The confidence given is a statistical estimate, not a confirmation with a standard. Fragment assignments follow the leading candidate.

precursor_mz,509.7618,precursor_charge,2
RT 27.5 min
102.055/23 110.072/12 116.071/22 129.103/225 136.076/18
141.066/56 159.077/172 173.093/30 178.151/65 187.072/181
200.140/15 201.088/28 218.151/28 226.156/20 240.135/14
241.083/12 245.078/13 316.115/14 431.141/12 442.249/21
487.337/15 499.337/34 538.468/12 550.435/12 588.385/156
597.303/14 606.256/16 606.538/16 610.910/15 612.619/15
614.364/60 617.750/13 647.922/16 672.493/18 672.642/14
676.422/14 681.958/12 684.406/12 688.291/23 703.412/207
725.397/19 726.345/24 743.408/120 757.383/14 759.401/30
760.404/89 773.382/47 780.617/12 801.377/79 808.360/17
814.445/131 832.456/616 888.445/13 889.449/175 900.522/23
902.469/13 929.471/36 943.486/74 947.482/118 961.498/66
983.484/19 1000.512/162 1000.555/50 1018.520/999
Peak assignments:
m/z 1018.520: parent
m/z 832.456: y7
m/z 703.412: y6
m/z 187.072: b2
m/z 159.077: a2
m/z 588.385: y5
m/z 814.445: y7-18
m/z 801.377: b7
m/z 943.486: y8-18
m/z 961.498: y8
m/z 773.382: a7
m/z 929.471: b8
m/z 499.337: int(TRLK)
m/z 218.151: y2
m/z 102.055: immonium E
m/z 688.291: b6
m/z 200.140: y2-18
m/z 487.337: y4
m/z 316.115: b3
m/z 431.141: b4
Hits:
#1 GEEDTRLKA - 0.99
Modified residues: none
Chemical formula: C41H71N13O17
Monoisotopic mass: 1017.5091 Da
Precursor mass error: -0.0 ppm
Cleavages seen: 8 of 8
Protein: Kinetochore protein Spc24 (SPC24, Q8NBT2)
Protein positions: 91-99
Protein's organism: Homo sapiens
Observed mass: 1017.509 Da
Order not fixed by the main ion series: none

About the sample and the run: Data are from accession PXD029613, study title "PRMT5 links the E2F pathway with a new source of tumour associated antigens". The origin of the sample is Homo sapiens. Immunopeptidomics of HLA class I peptides from HCT116 colon cancer cells treated with the PRMT5 inhibitor T1-44 or DMSO vehicle. The aim is to find retained-intron-derived peptides presented on MHC class I after PRMT5 inhibition. Conditions of this sample: strain: HCT116; material: colon cancer cells. No protease digestion was performed before the peptides were measured. Acquisition was done on Orbitrap Fusion Lumos.